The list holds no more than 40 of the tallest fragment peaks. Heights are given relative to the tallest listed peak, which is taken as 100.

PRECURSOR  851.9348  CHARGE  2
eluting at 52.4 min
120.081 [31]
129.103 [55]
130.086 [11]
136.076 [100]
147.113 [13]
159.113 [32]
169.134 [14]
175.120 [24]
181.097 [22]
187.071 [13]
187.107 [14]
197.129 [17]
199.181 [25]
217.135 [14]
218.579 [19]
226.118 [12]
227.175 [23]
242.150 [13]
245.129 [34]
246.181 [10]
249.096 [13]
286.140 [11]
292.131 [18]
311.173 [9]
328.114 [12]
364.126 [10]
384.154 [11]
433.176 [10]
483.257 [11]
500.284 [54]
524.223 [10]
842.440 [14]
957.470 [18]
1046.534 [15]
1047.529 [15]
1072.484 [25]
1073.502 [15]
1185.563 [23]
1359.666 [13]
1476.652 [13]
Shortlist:
1. LLYQLDDENVPVER - 99%
Chemical formula: C75H119N19O26 | Error: -1.4 ppm | Backbone bonds with an ion: 7 of 13 | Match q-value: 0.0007 | Precursor neutral mass: 1701.855 Da
Matched peaks:
immonium Y: 136.076
y1: 175.120
a2: 199.181
b2: 227.175
int. NVP: 311.173
y4-NH3: 483.257
y4: 500.284
y7: 842.440
y8: 957.470
y9: 1072.484
y10: 1185.563

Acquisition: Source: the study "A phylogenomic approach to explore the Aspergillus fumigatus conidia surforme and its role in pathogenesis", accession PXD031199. The protease here was trypsin. MS/MS acquired on Q Exactive HF.